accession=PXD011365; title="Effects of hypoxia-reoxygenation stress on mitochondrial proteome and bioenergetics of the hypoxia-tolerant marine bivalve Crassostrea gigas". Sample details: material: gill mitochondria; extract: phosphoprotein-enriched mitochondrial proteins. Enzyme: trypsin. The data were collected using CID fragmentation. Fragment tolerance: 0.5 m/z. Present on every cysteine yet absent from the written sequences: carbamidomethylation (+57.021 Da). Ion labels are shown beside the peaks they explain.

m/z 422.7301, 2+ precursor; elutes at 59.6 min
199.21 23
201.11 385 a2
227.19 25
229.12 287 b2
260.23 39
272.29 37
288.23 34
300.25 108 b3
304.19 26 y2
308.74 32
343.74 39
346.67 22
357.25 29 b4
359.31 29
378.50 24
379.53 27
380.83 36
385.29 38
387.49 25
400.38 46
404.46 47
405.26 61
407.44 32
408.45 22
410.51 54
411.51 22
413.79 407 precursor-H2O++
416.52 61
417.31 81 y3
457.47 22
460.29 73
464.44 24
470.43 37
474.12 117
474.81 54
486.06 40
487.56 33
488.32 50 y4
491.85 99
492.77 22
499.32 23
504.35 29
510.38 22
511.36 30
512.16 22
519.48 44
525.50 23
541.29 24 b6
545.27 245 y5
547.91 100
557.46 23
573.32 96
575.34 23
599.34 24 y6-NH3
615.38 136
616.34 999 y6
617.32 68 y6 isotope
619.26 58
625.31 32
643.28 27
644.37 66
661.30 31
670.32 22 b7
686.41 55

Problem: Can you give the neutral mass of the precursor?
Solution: The value is 843.446 Da, the product of (m/z − 1.00728) and 2.

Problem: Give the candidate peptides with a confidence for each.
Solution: DIAGALER [99%]

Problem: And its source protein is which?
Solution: Probable arginine--tRNA ligase, mitochondrial (CGI_10019203, K1Q462), residues 331 to 338.

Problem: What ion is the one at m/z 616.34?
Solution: At m/z 616.34: y6, corresponding to the last 6 residues (AGALER), charge 1+.

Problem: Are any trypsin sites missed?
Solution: Missed sites: 0.

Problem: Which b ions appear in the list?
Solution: b2, b3, b4, b6 and b7.